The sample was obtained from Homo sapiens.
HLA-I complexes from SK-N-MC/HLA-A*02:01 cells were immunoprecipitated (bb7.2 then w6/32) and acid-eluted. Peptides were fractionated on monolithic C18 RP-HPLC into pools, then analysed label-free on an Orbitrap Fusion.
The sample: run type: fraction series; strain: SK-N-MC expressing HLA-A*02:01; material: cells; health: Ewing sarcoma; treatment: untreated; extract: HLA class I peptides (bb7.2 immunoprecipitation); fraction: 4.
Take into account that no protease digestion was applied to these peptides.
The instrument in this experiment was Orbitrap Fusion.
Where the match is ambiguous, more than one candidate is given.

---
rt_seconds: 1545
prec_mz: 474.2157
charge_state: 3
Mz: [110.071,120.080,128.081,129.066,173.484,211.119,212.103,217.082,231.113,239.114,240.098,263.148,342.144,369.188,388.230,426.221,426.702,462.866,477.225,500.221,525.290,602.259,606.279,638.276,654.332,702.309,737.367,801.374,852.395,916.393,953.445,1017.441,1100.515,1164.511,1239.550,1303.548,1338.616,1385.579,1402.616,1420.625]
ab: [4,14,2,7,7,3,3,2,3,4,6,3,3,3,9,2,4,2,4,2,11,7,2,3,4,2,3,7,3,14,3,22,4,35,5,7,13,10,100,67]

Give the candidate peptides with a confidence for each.
QQFTDM(ox)EHNRV (99%)

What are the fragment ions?
mz,ion
110.071,imm H
120.080,imm F
239.114,b2-H2O
240.098,b2-NH3
263.148,y4++
388.230,y3
500.221,y8-H2O++
525.290,y4
602.259,b5-H2O
638.276,y10-NH3++
654.332,y5
737.367,y6-CH4SO
801.374,y6
852.395,y7-CH4SO
916.393,y7
953.445,y8-CH4SO
1017.441,y8
1100.515,y9-CH4SO
1164.511,y9
1239.550,b10-CH4SO
1303.548,b10
1420.625,p

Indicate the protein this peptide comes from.
Fatty acid synthase (FASN, P49327), residues 2373 to 2383.

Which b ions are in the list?
b10.

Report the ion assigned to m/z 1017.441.
m/z 1017.441 is y8: the last 8 residues (TDMEHNRV), charge 1+.